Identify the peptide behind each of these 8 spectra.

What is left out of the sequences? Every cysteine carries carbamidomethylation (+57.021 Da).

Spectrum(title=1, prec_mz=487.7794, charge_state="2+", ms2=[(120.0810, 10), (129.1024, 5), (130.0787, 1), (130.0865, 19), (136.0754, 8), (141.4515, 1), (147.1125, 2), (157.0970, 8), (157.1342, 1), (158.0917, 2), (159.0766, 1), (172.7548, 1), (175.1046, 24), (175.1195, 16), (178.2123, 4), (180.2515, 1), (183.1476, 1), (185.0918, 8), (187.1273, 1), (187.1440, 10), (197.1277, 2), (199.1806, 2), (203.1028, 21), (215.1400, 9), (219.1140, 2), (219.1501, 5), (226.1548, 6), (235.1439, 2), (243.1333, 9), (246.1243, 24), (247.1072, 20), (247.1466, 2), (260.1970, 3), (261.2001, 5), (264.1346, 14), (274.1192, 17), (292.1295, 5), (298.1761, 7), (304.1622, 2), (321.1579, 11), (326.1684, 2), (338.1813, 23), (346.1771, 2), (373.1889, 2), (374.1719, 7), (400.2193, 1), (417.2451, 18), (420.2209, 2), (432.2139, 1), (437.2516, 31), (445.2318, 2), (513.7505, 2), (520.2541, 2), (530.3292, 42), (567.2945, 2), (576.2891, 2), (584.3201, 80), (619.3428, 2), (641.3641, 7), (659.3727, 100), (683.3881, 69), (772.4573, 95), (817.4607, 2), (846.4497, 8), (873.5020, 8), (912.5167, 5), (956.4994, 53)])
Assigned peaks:
158.0917  y1-17
175.1046  a2
175.1195  y1
185.0918  b2-18
187.1440  internal TI-28
197.1277  internal TI-18
203.1028  b2
215.1400  internal TI
243.1333  internal IE
298.1761  b3-18
304.1622  y2
400.2193  y3-17
417.2451  y3
437.2516  y7^2
445.2318  b4
530.3292  y4
641.3641  y5-18
659.3727  y5
772.4573  y6
873.5020  y7
Shortlist:
1. TTIEILER 99%
Formula: C42H75N11O15; Intensity explained: 48%; Protein: Endoplasmic reticulum junction formation protein lunapark (LOC113504342, A0A7E5WNT7); Residues: 13-20

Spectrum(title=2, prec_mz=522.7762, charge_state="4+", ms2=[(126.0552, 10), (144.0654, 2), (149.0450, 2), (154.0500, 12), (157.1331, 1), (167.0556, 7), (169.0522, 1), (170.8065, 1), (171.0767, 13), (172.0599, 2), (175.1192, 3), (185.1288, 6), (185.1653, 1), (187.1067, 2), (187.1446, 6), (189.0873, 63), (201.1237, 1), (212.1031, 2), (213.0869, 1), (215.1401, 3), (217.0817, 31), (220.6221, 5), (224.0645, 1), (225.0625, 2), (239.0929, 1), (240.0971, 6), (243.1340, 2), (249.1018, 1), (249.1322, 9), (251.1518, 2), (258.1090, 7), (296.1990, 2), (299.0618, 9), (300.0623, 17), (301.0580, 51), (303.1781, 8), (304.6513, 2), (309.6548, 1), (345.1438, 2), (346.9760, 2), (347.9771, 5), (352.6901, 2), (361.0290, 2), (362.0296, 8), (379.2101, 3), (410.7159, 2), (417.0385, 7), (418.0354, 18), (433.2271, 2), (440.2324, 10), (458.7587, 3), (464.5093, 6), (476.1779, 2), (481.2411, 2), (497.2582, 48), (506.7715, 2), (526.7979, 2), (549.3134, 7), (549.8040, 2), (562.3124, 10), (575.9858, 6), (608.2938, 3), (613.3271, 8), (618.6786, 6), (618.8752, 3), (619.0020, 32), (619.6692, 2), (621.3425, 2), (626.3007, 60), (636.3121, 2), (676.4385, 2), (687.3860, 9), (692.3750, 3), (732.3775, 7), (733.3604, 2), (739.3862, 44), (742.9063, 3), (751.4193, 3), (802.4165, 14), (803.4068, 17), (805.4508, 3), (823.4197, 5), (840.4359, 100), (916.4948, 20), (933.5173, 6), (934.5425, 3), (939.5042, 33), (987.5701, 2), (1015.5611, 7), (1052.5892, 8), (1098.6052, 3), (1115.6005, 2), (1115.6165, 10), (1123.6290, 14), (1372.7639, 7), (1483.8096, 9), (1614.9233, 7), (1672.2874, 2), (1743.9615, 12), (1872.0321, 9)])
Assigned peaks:
157.1331  internal IA-28
175.1192  y1
185.1288  internal IA
187.1446  internal TL-28
189.0873  a2
201.1237  internal VT
215.1401  internal TL
217.0817  b2
220.6221  y3^2
240.0971  internal EQ-18
243.1340  internal EI
249.1322  y4^2
251.1518  internal HI
258.1090  internal EQ
303.1781  y2
304.6513  y5-18^2
345.1438  b3
379.2101  internal IQH
440.2324  y3
497.2582  y4
526.7979  y9^2
562.3124  y10^2
608.2938  y5-18
626.3007  y5
687.3860  y12^2
739.3862  y6
742.9063  y13-17^2
751.4193  y13^2
823.4197  y7-17
840.4359  y7
939.5042  y8
1052.5892  y9
1123.6290  y10
1483.8096  y13-18
1614.9233  y14
1743.9615  y15
1872.0321  y16
Shortlist:
1. SEQEIQHIALVTLEGHQR 99%
Formula: C89H146N28O30; Intensity explained: 59%

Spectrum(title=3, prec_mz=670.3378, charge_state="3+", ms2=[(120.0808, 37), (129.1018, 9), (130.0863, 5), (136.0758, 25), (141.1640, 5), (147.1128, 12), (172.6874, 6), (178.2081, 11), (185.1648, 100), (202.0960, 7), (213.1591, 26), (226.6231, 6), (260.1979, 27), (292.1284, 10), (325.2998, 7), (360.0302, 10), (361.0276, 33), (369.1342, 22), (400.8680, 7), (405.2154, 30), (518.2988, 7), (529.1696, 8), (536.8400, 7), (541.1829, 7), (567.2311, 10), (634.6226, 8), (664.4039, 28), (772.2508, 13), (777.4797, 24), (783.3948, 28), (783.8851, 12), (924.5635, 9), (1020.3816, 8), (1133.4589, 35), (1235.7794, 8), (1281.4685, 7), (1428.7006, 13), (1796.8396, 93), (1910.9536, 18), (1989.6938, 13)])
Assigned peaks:
120.0808  imm(F)
129.1018  y1-18
130.0863  y1-17
136.0758  imm(Y)
147.1128  y1
185.1648  a2
213.1591  b2
260.1979  y2
292.1284  internal YQ
369.1342  internal CAH
405.2154  internal LYQ
518.2988  internal LYQL
541.1829  internal HCQD
664.4039  y5
777.4797  y6
783.3948  y12^2
924.5635  y7
1428.7006  y11
1796.8396  y14
Shortlist:
1. VICAHCQDTFLYQLLK 99%
Formula: C90H141N23O25S2; Intensity explained: 68%

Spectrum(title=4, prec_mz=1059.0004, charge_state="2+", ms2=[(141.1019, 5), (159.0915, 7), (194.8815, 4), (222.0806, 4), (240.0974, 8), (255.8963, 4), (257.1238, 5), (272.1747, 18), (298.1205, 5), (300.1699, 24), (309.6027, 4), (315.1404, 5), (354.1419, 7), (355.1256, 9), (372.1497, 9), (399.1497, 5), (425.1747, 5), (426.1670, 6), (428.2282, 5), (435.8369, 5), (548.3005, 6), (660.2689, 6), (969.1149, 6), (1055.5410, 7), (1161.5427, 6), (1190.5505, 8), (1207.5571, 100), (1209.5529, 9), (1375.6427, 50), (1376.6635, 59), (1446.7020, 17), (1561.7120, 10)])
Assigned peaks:
159.0915  imm(W)
257.1238  internal QQ
272.1747  a2
300.1699  b2
372.1497  internal QQD
399.1497  internal PGDE
428.2282  b3
548.3005  y5
1161.5427  b11-18
1207.5571  y11
1375.6427  y13
1561.7120  y15
Shortlist:
1. LWQQDAPAPGDENFSLNSK 90%
Formula: C93H137N25O32; Intensity explained: 57%; Protein: Serrate RNA effector molecule homolog (LOC113496972, A0A7E5VVN6); Residues: 570-588

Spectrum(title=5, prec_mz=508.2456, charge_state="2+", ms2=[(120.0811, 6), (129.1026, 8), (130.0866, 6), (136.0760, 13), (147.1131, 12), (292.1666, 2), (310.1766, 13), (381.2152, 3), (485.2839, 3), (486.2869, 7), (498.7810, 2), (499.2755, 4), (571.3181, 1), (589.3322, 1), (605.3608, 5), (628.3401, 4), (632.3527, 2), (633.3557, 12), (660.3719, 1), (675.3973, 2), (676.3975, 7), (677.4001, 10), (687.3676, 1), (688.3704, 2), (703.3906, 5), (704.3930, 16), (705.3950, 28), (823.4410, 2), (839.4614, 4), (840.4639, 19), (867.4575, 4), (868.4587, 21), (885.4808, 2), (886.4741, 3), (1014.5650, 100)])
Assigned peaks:
120.0811  imm(F)
129.1026  y1-18
130.0866  y1-17
147.1131  y1
571.3181  y5
628.3401  y6
Shortlist:
1. [-17.0265]-QEFGSSHIK 90%
Formula: C45H66N12O15; Intensity explained: 11%; Protein: Twinfilin (LOC113495027, A0A7E5VM58); Residues: 110-118

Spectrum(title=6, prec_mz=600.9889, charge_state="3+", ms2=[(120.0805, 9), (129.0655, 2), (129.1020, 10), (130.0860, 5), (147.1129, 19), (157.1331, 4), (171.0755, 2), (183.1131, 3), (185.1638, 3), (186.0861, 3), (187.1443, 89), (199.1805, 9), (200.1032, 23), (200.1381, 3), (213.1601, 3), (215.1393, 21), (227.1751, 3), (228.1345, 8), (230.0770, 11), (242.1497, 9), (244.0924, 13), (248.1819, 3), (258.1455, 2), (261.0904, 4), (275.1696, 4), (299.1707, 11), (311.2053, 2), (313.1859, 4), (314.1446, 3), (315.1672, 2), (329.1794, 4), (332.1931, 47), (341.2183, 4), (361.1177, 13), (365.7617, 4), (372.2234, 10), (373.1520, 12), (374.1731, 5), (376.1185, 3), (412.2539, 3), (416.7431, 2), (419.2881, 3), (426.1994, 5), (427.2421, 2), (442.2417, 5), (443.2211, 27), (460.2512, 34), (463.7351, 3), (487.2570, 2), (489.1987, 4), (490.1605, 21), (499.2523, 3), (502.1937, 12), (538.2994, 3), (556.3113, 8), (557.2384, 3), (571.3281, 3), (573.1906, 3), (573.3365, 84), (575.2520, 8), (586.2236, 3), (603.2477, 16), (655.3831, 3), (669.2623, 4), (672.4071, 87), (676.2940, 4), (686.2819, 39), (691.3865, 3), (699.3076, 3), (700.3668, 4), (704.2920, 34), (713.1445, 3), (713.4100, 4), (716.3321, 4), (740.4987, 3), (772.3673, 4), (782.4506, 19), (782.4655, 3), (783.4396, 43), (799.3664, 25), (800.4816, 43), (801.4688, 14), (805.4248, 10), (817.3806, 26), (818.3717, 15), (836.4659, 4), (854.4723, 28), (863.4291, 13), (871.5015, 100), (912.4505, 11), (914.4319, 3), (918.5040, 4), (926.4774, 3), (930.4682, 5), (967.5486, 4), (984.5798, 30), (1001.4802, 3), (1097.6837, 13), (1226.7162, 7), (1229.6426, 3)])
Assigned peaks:
129.1020  y1-18
130.0860  y1-17
147.1129  y1
185.1638  internal VL-28
186.0861  internal QG
187.1443  a2
199.1805  internal LL-28
200.1032  internal AQ
200.1381  internal IN-28
213.1601  internal VL
215.1393  b2
227.1751  internal LL
228.1345  internal IN
230.0770  internal ND
242.1497  internal LQ
258.1455  y2-17
261.0904  internal ME
275.1696  y2
299.1707  internal AQV
313.1859  internal LAQ
314.1446  internal QGQ
315.1672  y3-17
329.1794  b3
332.1931  y3
341.2183  internal QVL
361.1177  internal NDM
374.1731  internal MEL
376.1185  internal DME
412.2539  internal LAQV
426.1994  b4-18
442.2417  y4-18
443.2211  y4-17
460.2512  y4
487.2570  internal MELL
489.1987  internal DMEL
490.1605  internal NDME
556.3113  y5-17
557.2384  b5-18
573.3365  y5
575.2520  b5
655.3831  y6-17
672.4071  y6
676.2940  a6
686.2819  b6-18
704.2920  b6
783.4396  y7-17
799.3664  b7-18
817.3806  b7
854.4723  y8-17
871.5015  y8
912.4505  b8-18
930.4682  b8
967.5486  y9-17
984.5798  y9
1001.4802  b9
1097.6837  y10
1226.7162  y11
Shortlist:
1. TINDMELLAQVLQGQK 99%
Formula: C77H133N21O26S; Intensity explained: 78%; Protein: Uncharacterized protein LOC113503520 (LOC113503520, A0A7E5WKN4); Residues: 231-246

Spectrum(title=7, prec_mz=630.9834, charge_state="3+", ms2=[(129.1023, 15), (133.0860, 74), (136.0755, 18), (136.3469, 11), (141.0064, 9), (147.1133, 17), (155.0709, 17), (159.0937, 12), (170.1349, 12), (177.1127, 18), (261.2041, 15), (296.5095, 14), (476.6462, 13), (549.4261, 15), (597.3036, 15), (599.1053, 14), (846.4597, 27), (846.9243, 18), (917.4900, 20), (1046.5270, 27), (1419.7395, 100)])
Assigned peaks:
129.1023  y1-18
136.0755  imm(Y)
147.1133  y1
597.3036  y16^3
846.4597  y7
846.9243  y15^2
917.4900  y8
1419.7395  y12
Shortlist:
1. TPDGTPYLEAAEKEEIK 90%
Formula: C83H131N19O31; Intensity explained: 48%; Protein: LOW QUALITY PROTEIN: myotrophin-like (LOC113492329, A0A7E5VBE2); Residues: 96-112

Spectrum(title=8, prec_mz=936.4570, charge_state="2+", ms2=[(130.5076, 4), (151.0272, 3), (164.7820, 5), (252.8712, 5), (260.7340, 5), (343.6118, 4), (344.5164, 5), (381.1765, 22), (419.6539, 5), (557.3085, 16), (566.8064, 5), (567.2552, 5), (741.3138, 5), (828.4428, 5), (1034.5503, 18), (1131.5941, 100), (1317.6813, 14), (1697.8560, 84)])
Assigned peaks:
381.1765  internal PPAD
567.2552  internal PPADW
741.3138  b7
1034.5503  y9
1131.5941  y10
1317.6813  y11
1697.8560  y15
Shortlist:
1. SSPPADWPPAAYNLVMR 90%
Formula: C85H126N22O24S; Intensity explained: 80%; Protein: Anaphase-promoting complex subunit 1 (LOC113503926, A0A7E5WM81); Residues: 1076-1092

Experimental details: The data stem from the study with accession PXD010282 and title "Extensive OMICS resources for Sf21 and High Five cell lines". The study covers Spodoptera frugiperda and Trichoplusia ni. The digestion used trypsin. Peaks come from MaxQuant's processed lists, in which most multiply charged fragments are given as 1+.